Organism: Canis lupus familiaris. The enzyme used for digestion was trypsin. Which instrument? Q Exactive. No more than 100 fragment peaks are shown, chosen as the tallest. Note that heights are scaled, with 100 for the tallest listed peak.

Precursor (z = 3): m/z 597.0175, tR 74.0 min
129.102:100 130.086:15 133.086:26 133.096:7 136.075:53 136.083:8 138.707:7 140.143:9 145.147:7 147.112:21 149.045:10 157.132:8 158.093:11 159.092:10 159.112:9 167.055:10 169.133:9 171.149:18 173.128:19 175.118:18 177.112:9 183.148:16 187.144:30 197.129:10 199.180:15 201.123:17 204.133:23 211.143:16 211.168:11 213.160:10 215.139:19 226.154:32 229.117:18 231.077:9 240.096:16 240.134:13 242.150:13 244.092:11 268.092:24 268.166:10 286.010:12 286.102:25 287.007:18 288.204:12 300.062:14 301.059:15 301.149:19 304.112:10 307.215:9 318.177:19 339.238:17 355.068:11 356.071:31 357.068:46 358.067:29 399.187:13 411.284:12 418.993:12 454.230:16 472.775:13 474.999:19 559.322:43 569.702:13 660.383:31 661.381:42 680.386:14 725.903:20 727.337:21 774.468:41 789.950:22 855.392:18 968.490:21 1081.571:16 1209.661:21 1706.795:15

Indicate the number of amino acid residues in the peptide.
Length: 15 residues.

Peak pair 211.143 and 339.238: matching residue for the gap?
That is a gap of 128.095, so it matches lysine (K) (residue mass 128.095).

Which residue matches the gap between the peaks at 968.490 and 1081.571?
With a residue mass of 113.084, leucine or isoleucine (L/I) matches the gap of 113.081.

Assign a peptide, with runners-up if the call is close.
{"IPKIQKLLQDFFNGK": "very strong"}

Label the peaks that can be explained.
y1-H2O at 129.102; y14^3+ at 559.322; y2 at 204.133; y13^2+ at 789.950; y1 at 147.112; y8 at 968.490; y6 at 727.337; y10 at 1209.661; y12^2+ at 725.903; y3 at 318.177; y3-NH3 at 301.149; y7 at 855.392; b3 at 339.238; b2 at 211.143; y9 at 1081.571; a2 at 183.148; y1-NH3 at 130.086; b7^2+ at 411.284